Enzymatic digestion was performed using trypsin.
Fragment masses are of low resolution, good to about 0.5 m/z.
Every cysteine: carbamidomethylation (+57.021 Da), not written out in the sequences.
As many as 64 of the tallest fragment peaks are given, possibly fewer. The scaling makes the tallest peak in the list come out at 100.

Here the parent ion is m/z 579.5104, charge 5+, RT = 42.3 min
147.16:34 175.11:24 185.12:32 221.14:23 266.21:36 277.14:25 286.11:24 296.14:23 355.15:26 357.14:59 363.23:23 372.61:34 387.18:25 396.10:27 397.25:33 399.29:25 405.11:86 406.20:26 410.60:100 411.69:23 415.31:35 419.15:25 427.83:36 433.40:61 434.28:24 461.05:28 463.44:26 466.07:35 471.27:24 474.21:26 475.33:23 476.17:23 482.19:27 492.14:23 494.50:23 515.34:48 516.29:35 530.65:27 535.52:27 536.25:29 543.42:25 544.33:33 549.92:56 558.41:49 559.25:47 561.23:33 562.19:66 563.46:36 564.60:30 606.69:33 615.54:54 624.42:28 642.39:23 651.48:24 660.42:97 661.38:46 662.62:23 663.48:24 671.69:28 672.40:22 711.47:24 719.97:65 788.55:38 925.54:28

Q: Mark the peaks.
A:
m/z 147.16: y1
m/z 387.18: b3-H2O
m/z 434.28: y4
m/z 463.44: y8++
m/z 558.41: b9++
m/z 563.46: y5 or y10++
m/z 615.54: b10++
m/z 642.39: y6-H2O
m/z 660.42: y6
m/z 661.38: y6 13C
m/z 719.97: y13++
m/z 788.55: y7
m/z 925.54: y8

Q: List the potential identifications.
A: KFESPKFNHNLLPSETVHKPELSSK
Chance of being right: 99%

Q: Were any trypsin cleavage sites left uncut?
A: Cleavage was missed after K1 and K6, for a total of 2.